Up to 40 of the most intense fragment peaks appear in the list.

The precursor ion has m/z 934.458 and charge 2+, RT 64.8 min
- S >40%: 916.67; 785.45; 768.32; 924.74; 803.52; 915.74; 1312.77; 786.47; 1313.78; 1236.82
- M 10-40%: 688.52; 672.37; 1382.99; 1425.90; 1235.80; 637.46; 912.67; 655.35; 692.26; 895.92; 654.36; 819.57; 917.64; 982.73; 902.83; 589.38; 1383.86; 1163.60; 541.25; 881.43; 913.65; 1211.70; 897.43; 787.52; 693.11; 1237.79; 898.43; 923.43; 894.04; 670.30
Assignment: LSEIITNDYMVEGDLR (prob. 90%)
Mods: none
Molecular formula: C80H130N20O29S
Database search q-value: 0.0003
From protein: Small ribosomal subunit protein uS13 (rpsM, A0A1M5ZSJ9)
Taxon: Butyrivibrio fibrisolvens
Peak annotations: 589.38 y5; 688.52 y6; 819.57 y7; 982.73 y8; 1211.70 y10; 1312.77 y11; 1425.90 y12; 1163.60 b10-NH3; 1313.78 y11 isotope

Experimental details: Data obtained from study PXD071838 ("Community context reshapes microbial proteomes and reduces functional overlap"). Seven gut bacterial species were grown in YCFA medium with wheat straw fiber or fructose as single cultures, pairwise cultures and four-member consortia to test how community partners reshape each species' proteome. Cell pellets and culture supernatants were profiled by GeLC-MS/MS or fractionated shotgun proteomics. Protease: trypsin. The technique used to fragment the peptides was CID. Low-resolution MS/MS; allow 0.5 m/z on fragment masses.